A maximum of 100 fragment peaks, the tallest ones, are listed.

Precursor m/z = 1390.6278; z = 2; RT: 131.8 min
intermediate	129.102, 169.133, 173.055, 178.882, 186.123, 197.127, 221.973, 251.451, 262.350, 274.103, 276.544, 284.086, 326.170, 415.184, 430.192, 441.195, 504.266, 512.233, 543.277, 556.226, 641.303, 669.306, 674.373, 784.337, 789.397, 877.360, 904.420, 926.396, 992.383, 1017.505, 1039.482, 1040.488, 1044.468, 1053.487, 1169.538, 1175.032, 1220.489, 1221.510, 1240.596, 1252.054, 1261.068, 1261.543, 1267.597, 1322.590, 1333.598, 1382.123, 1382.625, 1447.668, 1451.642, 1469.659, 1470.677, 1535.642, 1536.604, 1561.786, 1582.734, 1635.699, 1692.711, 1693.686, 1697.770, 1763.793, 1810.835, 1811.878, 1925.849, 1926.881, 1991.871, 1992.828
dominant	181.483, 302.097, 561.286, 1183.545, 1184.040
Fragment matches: y4 504.266, y5 561.286, y6 674.373, y7 789.397, y8 904.420, y9 1017.505, y11 1267.597, y12 1382.625, y13 1469.659, y14 1582.734, y15 1697.770, y16 1810.835, y21^2 1183.545, b2 173.055, b3 302.097, b4 415.184, b5 512.233, b18 1991.871, y5-18 543.277, y13-18 1451.642, y21-17^2 1175.032, b3-18 284.086, b23-17^2 1252.054, a3 274.103, parent-17^2 1382.123, PV-28 internal 169.133, GK internal 186.123, PV internal 197.127, PVE internal 326.170, GKDE internal 430.192, PVED internal 441.195, PVEDD internal 556.226, PVEDDI internal 669.306, y21^2 iso1 1184.040
Proposed sequence: DGELPVEDDIDLSDVELDDLGKDEL + a sodium ion in place of a proton (+21.982 Da) (site open) (confidence 90%)
Protein's organism: Homo sapiens | Precursor neutral mass: 2779.241 Da

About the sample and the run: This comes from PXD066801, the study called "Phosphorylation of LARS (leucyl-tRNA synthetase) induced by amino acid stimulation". Taxon: Homo sapiens. Sample conditions: strain: HEK293T; material: cells; genotype: overexpression of FLAG-tagged LARS; extract: anti-FLAG affinity purification, in-gel digest of LARS band. Digestion protease: trypsin. Spectrometer: Orbitrap Eclipse.